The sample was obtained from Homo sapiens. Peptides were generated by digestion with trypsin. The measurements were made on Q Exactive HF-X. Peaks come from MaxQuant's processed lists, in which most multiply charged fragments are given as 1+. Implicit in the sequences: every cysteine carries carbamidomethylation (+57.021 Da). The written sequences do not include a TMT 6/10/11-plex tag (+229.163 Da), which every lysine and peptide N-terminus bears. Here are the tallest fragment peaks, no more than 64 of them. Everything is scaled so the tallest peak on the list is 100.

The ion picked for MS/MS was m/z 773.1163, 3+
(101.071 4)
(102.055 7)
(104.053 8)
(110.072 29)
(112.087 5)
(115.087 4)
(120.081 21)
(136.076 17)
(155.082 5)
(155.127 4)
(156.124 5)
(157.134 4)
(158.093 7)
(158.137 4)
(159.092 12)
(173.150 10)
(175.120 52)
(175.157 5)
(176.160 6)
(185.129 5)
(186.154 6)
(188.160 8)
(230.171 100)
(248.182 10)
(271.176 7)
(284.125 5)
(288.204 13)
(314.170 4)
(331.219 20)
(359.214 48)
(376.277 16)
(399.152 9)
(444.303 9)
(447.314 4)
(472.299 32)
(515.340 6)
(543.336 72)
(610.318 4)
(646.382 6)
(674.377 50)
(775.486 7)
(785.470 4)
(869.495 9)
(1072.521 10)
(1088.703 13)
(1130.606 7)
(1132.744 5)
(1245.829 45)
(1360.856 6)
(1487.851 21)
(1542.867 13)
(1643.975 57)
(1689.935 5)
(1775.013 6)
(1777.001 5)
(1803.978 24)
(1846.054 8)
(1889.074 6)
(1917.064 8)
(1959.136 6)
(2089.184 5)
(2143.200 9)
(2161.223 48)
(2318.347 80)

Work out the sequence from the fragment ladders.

Precursor m/z 773.1163, charge 3+, neutral mass 2316.327 Da.

y series | from C-terminus | start H2O + H+ (19.018):
y1 175.120: +156.102 = R
y2 288.204: +113.084 = L/I
y? 775.486: +487.282 = unidentified residues
y? 1132.744: +357.258 = K(+229.16)
y? 1245.829: +113.085 = L/I
y? 1360.856: +115.027 = D
y? 1643.975: +283.119 = possibly P + W
y? 1775.013: +131.038 = M
y? 1846.054: +71.041 = A
y? 1959.136: +113.082 = L/I
End of the y ladder to MH+: 358.20 = E with the terminal +229.16

The b series goes from the N-terminus, and its starting value is a proton (1.007):
b1 359.214: +358.207 = E with the terminal +229.16
b2 472.299: +113.085 = L/I
b3 543.336: +71.037 = A
b4 674.377: +131.041 = M
b? 1072.521: +398.144 = unidentified residues
b? 1542.867: +470.346 = possibly K(+229.16) + L/I
b? 1689.935: +147.068 = F
b? 1803.978: +114.043 = N
b? 1917.064: +113.086 = L/I
Last b -> MH+ - H2O (whole peptide): 382.26 = unidentified residues

b 1917.064 plus y 288.204 differs from the neutral mass plus two protons by 113.07 = L/I

Together the steps give ELAM[gap 283.119]DLKFNLLLR, with each open stretch written as its mass. Any L could be I.

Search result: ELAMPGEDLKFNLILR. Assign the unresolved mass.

283.119 Da is PGE, whose residues add up to 283.117.
Whole peptide: calculated 2316.328 Da, measured 2316.327.

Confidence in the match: 99%
Assigned peaks: 102.06 -> immonium E, 104.05 -> immonium M, 112.09 -> immonium R-NH3, 120.08 -> immonium F, 155.08 -> internal PG, 157.13 -> internal LA-CO, 158.09 -> y1-NH3, 175.12 -> y1, 185.13 -> internal LA, 230.17 -> cleaved tag, 271.18 -> y2-NH3, 284.13 -> internal PGE, 288.20 -> y2, 331.22 -> a1, 359.21 -> b1, 399.15 -> internal PGED, 444.30 -> a2, 472.30 -> b2, 515.34 -> a3, 543.34 -> b3, 646.38 -> a4, 674.38 -> b4, 775.49 -> y6, 869.50 -> internal PGEDLK, 1072.52 -> b8, 1132.74 -> y7, 1245.83 -> y8, 1360.86 -> y9, 1542.87 -> b10, 1643.98 -> y12, 1689.94 -> b11, 1775.01 -> y13, 1803.98 -> b12, 1846.05 -> y14, 1889.07 -> a13, 1917.06 -> b13, 1959.14 -> y15